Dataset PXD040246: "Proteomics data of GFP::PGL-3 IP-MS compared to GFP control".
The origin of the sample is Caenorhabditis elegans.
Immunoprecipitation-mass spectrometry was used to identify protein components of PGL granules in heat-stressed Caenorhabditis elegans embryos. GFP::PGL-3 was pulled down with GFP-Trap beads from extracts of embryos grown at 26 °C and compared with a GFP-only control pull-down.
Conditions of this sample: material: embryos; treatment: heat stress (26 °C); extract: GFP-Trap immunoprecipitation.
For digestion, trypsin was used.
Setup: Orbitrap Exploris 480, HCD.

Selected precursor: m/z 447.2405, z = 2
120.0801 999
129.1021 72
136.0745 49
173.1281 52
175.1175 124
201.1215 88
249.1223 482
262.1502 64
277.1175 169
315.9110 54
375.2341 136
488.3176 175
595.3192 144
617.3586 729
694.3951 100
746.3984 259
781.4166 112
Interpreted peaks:
y1 +R: 175.1175
y2 +S: 262.1502
y3 +L: 375.2341
y4 +L: 488.3176
y5 +E: 617.3586
y6 +E: 746.3984
b2 +FE: 277.1175
a2: 249.1223
LS-CO internal: 173.1281
LS internal: 201.1215
imm. F: 120.0801
What it could be: {"FEELLSR": "99%"}
PTMs: none
Chemical formula: C40H64N10O13
Theoretical neutral mass: 892.4654 Da
Share of listed intensity explained: 86%
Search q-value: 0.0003
Species: Caenorhabditis elegans
Precursor neutral mass: 892.466 Da